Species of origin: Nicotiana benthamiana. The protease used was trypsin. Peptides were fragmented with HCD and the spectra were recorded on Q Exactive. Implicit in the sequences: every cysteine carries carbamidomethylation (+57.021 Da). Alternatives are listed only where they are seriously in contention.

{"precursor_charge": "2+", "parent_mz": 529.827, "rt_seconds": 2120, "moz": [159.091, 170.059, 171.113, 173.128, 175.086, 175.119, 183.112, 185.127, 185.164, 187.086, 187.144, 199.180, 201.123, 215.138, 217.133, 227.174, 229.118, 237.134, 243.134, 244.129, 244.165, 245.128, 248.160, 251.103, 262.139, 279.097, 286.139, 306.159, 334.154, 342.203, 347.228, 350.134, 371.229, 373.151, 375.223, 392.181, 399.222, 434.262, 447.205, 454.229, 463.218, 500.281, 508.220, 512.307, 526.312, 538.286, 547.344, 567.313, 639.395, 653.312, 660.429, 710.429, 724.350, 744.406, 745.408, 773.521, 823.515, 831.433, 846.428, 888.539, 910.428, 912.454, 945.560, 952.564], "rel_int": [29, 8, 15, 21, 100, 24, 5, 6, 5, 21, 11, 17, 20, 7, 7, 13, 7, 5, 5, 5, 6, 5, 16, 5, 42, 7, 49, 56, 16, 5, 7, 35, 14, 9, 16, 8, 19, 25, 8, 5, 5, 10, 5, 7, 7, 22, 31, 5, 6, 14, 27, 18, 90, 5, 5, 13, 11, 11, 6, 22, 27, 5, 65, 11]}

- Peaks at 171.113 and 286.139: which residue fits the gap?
  The residue matching the gap of 115.026 is aspartate (D), residue mass 115.027.

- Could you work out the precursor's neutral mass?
  1057.639 Da, where the mass equals 2 times (m/z − 1.00728).

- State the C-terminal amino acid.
  That is lysine (K).

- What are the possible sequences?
  IGDLLISVTK
Assignment confidence: near certain, 99%

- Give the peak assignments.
  171.113 → b2
248.160 → y2
286.139 → b3
342.203 → internal-DLL
347.228 → y3
371.229 → a4
399.222 → b4
434.262 → y4
512.307 → b5
547.344 → y5
660.429 → y6
888.539 → y8
945.560 → y9
Likely also present: FWADYIDK, 2+, precursor 529.25. Ions: y2 262.139, b2 334.154, y3 375.223, y4 538.286, y5 653.312, y6 724.350, y7 910.428